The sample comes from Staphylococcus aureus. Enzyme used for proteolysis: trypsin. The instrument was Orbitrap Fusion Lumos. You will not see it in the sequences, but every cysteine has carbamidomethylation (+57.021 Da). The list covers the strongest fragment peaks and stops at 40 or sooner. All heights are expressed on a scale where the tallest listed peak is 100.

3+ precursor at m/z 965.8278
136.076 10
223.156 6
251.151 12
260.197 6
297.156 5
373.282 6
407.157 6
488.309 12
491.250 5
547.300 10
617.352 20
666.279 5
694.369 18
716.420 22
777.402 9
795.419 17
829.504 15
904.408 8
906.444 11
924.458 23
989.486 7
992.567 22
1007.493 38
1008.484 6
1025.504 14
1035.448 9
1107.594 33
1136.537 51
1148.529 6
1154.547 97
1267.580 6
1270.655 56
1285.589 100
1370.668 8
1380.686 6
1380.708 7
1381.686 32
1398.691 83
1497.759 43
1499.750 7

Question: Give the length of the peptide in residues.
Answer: It contains 24 residues.

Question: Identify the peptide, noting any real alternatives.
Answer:
1. HLPAQFTETEMLVQYDYLVEDLLK - 90%

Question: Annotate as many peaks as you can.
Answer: 136.076 [imm. Y], 223.156 [a2], 251.151 [b2], 260.197 [y2], 297.156 [internal PAQ], 373.282 [y3], 407.157 [internal QYD], 488.309 [y4], 491.250 [internal DYLV], 547.300 [b5], 617.352 [y5], 694.369 [b6], 716.420 [y6], 777.402 [b7-H2O], 795.419 [b7], 829.504 [y7], 906.444 [b8-H2O], 924.458 [b8], 992.567 [y8], 1007.493 [b9-H2O], 1008.484 [b9-NH3], 1025.504 [b9], 1107.594 [y9], 1136.537 [b10-H2O], 1154.547 [b10], 1267.580 [b11-H2O], 1270.655 [y10], 1285.589 [b11], 1380.708 [y11-H2O], 1381.686 [y11-NH3], 1497.759 [b13]

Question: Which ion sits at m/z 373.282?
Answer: The peak at m/z 373.282 belongs to y3, i.e. the last 3 residues (LLK), charge 1+.

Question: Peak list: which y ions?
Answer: y2, y3, y4, y5, y6, y7, y8, y9 and y10.

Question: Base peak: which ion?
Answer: The m/z 1285.589 peak is b11, meaning the first 11 residues (HLPAQFTETEM), charge 1+.

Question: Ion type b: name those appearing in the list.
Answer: b2, b5, b6, b7, b8, b9, b10, b11 and b13.